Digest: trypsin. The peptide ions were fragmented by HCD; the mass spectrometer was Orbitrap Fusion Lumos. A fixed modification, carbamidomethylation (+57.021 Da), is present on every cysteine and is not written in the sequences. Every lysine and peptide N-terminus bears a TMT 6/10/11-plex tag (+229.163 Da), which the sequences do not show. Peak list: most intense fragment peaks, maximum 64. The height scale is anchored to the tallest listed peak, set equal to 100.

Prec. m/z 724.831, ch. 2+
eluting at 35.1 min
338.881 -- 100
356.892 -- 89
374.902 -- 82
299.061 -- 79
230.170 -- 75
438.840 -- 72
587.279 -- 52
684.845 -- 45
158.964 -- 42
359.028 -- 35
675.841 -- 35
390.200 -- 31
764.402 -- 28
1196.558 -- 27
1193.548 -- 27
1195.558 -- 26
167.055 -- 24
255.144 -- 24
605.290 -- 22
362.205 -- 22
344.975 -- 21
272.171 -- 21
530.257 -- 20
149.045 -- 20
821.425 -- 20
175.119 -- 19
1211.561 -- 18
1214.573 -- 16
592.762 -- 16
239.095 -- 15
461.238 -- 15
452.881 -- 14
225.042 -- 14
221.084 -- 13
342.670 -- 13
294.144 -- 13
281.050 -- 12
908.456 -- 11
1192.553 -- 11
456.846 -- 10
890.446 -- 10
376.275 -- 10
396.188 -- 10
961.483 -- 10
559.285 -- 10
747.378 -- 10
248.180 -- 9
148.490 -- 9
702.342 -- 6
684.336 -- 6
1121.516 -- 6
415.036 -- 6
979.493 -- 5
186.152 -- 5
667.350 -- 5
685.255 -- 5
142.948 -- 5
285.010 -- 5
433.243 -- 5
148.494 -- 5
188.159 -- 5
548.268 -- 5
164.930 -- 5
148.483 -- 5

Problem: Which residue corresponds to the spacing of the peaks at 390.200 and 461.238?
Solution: The separation is 71.038, consistent with alanine (A) at residue mass 71.037.

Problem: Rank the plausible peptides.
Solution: CAS(+79.97)GPPPNSPR
Match confidence: confident
Other contenders: n/a

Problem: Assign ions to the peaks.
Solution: 175.119 [y1+]; 230.170 [intact tag]; 255.144 [y2-NH3+]; 272.171 [y2+]; 362.205 [a1+]; 390.200 [b1+]; 396.188 [internal-PPNS]; 433.243 [a2+]; 461.238 [b2+]; 530.257 [b3-H3PO4+]; 587.279 [b4-H3PO4+]; 667.350 [y6+]; 675.841 [parent-H3PO4++]; 684.336 [b5-H3PO4+]; 685.255 [b4+]; 747.378 [y7-NH3+]; 764.402 [y7+]; 821.425 [y8+]; 890.446 [y9-H3PO4+]; 961.483 [y10-H3PO4+]

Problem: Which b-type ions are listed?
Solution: b1, b2 and b4.

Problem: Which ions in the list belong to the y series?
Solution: y1, y2, y6, y7 and y8.

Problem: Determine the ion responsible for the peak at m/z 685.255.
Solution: The signal at m/z 685.255 is annotated b4+: the first 4 residues (CASG), charge 1+.